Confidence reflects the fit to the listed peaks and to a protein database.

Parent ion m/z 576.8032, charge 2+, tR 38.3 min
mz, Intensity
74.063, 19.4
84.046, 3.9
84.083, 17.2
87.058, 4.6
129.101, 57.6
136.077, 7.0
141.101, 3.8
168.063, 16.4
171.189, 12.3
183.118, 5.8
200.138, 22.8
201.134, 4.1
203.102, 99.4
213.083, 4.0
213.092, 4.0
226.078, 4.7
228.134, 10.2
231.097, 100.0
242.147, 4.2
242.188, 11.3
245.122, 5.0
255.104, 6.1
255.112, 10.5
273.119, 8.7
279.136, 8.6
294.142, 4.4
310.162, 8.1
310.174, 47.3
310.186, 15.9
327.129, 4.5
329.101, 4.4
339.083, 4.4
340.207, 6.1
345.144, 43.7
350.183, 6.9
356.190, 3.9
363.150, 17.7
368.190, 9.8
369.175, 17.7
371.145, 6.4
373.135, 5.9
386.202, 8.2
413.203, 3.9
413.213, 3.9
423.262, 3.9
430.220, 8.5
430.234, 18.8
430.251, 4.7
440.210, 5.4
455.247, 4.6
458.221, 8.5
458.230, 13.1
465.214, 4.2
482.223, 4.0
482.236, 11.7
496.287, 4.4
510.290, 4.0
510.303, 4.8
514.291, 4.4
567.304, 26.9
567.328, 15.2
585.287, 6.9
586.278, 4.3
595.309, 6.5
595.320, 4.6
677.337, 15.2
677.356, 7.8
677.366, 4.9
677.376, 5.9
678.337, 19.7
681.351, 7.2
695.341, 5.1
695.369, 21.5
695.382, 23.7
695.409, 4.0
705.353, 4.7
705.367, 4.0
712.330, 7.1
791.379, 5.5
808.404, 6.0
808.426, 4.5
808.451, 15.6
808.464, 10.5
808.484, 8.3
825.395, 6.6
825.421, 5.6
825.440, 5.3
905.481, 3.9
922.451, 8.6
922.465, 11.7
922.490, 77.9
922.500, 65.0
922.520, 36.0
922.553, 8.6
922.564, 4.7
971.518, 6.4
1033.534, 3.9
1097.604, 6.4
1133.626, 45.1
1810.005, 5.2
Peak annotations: 310.174: y2 +KY | 423.262: y3 +I | 510.290: y4 +S | 567.304: y5 +G | 695.369: y6 +Q | 808.451: y7 +I | 922.500: y8 +N | 231.097: b2 +TE | 345.144: b3 +N | 458.221: b4 +I | 586.278: b5 +Q | 971.518: b9 | 677.366: y6-H2O | 678.337: y6-NH3 | 905.481: y8-NH3 | 1033.534: y9-H2O | 213.083: b2-H2O | 327.129: b3-H2O | 440.210: b4-H2O | 712.330: b7-H2O | 825.421: b8-H2O | 203.102: a2 | 273.119: int(QGS) | 356.190: int(NIQ) | 386.202: int(IQGS) | 413.213: int(NIQG) | 136.077: imm(Y)
Possible sequences:
* TENIQGSIKY (0.99)
PTMs: none; Precursor error: +8.3 ppm; Matched intensity: 41%; Cleavages seen: 8 of 9; Protein: DNA topoisomerase 1 (TOP1, P11387); Protein positions: 417-426; Species: Homo sapiens; Order taken from the database: T1-E2

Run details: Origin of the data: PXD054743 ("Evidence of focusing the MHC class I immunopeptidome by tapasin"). Sample from Homo sapiens. Conditions of this sample: strain: LCL 721.220; material: B-lymphoblast cell line; genotype: HLA-B*44:05 W147A mutant with tapasin; extract: MHC class I immunoaffinity purified peptides, acid eluted; fraction: 1. No protease step here; the peptides were measured undigested. These spectra were measured on TripleTOF 5600.